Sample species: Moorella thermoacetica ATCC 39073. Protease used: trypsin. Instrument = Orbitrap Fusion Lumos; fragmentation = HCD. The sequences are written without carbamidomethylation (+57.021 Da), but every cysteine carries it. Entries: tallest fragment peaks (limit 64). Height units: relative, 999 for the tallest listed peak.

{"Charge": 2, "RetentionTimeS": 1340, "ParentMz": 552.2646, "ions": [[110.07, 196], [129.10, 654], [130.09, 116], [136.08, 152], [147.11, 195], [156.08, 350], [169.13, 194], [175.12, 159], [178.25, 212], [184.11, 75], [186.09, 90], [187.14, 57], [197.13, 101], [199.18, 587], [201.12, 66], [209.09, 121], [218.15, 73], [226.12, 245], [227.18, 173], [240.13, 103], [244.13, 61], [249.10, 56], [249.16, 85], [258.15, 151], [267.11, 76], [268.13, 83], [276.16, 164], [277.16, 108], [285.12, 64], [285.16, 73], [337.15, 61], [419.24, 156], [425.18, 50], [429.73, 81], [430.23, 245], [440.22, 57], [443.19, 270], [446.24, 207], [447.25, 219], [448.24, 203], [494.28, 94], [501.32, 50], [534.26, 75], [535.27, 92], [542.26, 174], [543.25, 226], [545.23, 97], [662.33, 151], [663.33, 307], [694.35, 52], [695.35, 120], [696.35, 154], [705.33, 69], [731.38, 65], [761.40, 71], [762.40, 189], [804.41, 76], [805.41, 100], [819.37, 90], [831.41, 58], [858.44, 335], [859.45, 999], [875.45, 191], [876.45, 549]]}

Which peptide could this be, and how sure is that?
QGVNYVGTEH (fairly confident, 90%)

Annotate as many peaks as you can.
110.07 H immonium | 136.08 Y immonium | 156.08 y1 | 186.09 b2 | 267.11 y2-18 | 268.13 b3-17 | 285.12 y2 | 285.16 b3 | 425.18 y4-18 | 443.19 y4 | 542.26 y5 | 543.25 precursor-18^2 | 545.23 b5-17 | 705.33 y6 | 819.37 y7

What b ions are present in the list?
b2 and b3.